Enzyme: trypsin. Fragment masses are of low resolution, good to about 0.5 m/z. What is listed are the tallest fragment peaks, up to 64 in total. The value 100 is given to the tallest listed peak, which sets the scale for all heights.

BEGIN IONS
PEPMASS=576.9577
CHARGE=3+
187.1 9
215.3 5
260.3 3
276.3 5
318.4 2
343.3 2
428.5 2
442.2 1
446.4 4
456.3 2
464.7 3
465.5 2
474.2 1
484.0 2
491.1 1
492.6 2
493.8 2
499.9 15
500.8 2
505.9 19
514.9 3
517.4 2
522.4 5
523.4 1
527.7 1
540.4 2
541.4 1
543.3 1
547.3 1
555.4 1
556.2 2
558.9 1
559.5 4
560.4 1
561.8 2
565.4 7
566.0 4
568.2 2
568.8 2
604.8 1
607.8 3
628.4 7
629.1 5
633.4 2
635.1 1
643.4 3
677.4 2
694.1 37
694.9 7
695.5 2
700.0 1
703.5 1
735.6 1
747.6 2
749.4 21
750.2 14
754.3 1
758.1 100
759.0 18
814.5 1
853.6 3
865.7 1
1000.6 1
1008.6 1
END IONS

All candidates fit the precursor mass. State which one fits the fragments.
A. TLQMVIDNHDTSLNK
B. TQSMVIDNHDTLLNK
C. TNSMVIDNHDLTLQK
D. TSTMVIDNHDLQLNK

TLQMVIDNHDTSLNK, labeled A.

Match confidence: very high, 99%
Fragment assignments:
a2: 187.1
b2: 215.3
b3: 343.3
y8++: 464.7
y13+++: 505.9
y9++: 522.4
y11++: 628.4
y12++: 694.1
y13++: 758.1